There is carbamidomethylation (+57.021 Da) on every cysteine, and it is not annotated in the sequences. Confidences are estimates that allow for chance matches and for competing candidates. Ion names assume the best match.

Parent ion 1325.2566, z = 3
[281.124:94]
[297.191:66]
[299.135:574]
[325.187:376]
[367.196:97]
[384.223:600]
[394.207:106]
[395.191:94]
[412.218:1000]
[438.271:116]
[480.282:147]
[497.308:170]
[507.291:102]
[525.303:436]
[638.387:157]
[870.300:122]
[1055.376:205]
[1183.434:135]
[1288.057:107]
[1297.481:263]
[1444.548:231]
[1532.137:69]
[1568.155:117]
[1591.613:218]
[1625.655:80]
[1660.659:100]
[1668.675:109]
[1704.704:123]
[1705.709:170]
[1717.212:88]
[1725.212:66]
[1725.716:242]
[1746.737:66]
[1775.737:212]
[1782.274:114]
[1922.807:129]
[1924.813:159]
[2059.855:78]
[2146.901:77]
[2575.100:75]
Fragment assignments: b4 = 412.218; a4 = 384.223; b3 = 299.135; b5 = 525.303; internal PNI = 325.187; y11 = 1297.481; y30++ isotope = 1725.716; y12 = 1444.548; y13 = 1591.613; y15 = 1775.737; y9 = 1055.376; y14 isotope = 1705.709; a5 = 497.308; b6 = 638.387; y10 = 1183.434; y16 = 1922.807; y14 = 1704.704; y7 = 870.300; internal PNII = 438.271; y29++ = 1668.675; b4-H2O = 394.207; b5-H2O = 507.291; b3-H2O = 281.124; b4-NH3 = 395.191; y17 = 2059.855; y18 = 2146.901; y26++ = 1532.137; y30++ = 1725.212
Ranking:
#1 SPNIILSDANMEDAVEQSHFALFFNQGQCCCAGSR	fairly confident
PTMs: only the fixed ones | Formula: C166H253N49O57S4 | Calculated monoisotopic mass: 3972.7288 Da | Share of listed intensity explained: 84% | Backbone bonds with an ion: 16 of 34 | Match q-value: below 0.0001 | Observed mass: 3972.748 Da | Order not fixed by the main ion series: S1-N3, S7-A9, N10-Q17, G27-Q28, C29-R35

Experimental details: This one is from Dicentrarchus labrax. Sample conditions: material: liver; time: 85 days of feeding. The digest was prepared with trypsin. Instrument: Q Exactive.